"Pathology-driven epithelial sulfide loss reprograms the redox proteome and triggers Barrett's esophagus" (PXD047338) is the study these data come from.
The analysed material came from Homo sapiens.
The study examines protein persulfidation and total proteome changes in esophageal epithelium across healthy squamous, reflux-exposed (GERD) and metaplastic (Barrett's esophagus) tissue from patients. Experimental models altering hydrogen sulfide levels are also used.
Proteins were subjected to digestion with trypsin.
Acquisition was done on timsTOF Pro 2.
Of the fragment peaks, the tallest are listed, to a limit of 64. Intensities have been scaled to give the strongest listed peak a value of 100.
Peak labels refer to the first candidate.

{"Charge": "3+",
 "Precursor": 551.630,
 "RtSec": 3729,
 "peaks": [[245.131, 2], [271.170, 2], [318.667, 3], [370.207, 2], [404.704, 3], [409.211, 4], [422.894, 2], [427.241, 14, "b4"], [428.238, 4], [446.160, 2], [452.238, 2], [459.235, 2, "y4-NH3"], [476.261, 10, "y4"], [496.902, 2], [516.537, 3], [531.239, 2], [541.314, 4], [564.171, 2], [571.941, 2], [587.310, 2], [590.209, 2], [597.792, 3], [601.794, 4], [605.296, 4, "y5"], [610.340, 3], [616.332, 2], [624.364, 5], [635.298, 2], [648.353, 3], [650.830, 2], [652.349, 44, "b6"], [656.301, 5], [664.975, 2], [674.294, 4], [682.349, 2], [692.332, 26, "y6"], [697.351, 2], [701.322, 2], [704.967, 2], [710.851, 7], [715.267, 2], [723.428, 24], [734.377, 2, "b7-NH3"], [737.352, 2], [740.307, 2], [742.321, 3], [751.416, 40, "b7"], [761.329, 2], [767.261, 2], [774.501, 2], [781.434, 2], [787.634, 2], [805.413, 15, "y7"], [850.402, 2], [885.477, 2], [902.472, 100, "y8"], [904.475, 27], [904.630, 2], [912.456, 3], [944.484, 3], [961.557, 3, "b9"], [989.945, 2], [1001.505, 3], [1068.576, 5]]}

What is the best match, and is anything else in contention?
  NRVGPQVPLSEPGFR [99%]

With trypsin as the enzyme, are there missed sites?
Yes: after R2 (1 in all).